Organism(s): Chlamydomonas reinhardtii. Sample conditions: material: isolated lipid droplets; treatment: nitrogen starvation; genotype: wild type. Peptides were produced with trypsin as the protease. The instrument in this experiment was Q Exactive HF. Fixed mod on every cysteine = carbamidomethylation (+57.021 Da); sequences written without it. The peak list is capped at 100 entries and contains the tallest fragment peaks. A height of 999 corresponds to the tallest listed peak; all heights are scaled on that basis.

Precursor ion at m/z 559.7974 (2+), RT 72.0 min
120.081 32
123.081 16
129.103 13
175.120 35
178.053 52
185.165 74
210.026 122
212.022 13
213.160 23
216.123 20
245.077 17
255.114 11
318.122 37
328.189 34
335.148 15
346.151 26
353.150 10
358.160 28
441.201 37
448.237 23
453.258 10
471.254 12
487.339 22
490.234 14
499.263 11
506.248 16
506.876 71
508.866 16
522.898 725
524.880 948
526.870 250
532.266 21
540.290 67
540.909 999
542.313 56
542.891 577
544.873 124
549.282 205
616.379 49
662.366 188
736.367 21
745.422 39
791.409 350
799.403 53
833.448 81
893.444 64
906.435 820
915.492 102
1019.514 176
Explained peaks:
y(1) +R	175.120
y(2) +C	335.148
y(3) +L	448.237
y(4) +T	549.282
y(5) +L	662.366
y(6) +E	791.409
y(7) +D	906.435
y(8) +L	1019.514
b(2) +VL	213.160
b(3) +D	328.189
y(2)-NH3	318.122
a(2)	185.165
internal LDE	358.160
Sequence: VLDELTLCR - likely, 65%; else VLDEITLCR - unlikely, 30%
Mass alone cannot separate the I and L versions.